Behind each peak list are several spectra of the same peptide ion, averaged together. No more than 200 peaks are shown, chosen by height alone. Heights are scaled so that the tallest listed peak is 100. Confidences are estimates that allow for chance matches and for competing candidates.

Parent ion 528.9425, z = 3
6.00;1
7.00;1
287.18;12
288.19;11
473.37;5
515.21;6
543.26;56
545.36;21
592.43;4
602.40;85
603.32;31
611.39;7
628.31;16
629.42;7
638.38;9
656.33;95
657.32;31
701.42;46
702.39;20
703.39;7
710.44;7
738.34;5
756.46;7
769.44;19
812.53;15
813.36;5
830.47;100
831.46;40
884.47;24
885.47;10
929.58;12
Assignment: SHGFNIVEVGEQIR
Posterior probability: 0.99
Mods: none; Elemental formula: C69H109N21O22; Calculated mass: 1583.8056 Da; Backbone bonds with an ion: 7 of 13; Residues the ladder does not order: S1-N5, E11-Q12, I13-R14
Marked peaks: 288.19: y2, 515.21: a5, 543.26: b5, 545.36: y4, 602.40: y5, 603.32: y5 M+1, 628.31: a6, 638.38: b6-H2O, 656.33: b6, 657.32: b6 M+1, 701.42: y6, 702.39: y6 M+1, 738.34: b7-NH3, 812.53: y7-H2O, 813.36: y7-H2O M+1, 830.47: y7, 831.46: y7 M+1, 884.47: b8, 885.47: b8 M+1, 929.58: y8

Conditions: Species of origin: Escherichia coli. For these spectra the fragmentation method was HCD. Low-resolution MS/MS; allow 0.5 m/z on fragment masses.